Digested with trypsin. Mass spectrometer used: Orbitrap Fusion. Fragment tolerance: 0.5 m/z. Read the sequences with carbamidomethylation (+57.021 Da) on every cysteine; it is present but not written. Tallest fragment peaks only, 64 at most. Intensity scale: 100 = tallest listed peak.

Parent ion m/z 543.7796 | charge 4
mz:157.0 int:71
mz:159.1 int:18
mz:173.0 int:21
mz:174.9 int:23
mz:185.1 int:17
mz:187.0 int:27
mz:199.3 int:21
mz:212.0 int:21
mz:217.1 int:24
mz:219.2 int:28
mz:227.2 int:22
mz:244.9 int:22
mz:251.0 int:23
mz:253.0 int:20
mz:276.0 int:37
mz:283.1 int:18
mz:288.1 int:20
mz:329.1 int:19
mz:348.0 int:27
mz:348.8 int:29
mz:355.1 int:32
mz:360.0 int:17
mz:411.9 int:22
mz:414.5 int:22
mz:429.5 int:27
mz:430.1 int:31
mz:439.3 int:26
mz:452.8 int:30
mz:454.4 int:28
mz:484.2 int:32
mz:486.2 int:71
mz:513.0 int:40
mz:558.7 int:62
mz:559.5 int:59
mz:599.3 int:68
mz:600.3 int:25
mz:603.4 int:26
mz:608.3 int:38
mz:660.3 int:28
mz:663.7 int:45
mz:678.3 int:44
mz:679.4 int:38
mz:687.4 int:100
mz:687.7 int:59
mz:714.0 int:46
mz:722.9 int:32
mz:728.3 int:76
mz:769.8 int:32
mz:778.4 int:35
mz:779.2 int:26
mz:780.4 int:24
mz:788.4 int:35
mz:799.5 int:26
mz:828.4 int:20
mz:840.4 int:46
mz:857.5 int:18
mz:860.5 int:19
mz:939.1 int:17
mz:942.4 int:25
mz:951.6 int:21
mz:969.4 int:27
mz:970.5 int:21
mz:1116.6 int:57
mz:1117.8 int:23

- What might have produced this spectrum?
  SPPFGLEAGTVFELKEEGHK
Match probability: 99%

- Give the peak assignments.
  687.4 → y12 2+
728.3 → b7
486.2 → b5
157.0 → a2
599.3 → y5 or b6
558.7 → y9 2+
1116.6 → y9
840.4 → y7
663.7 → y18 3+
608.3 → y10 2+
778.4 → b15-H2O 2+ or y14-H2O 2+
722.9 → y13 2+
969.4 → y8
799.5 → b8
970.5 → y8 13C
828.4 → a9
185.1 → b2

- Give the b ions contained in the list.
  b2, b5, b7 and b8.

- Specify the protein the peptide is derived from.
  PYK10-binding protein 1 (PBP1, O04314), residues 255 to 274; number of other genes with the same peptide: 3.

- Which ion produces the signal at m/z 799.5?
  For m/z 799.5, the assignment is b8: the first 8 residues (SPPFGLEA), charge 1+.

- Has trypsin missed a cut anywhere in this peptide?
  The chain stayed uncut after K15, which makes 1.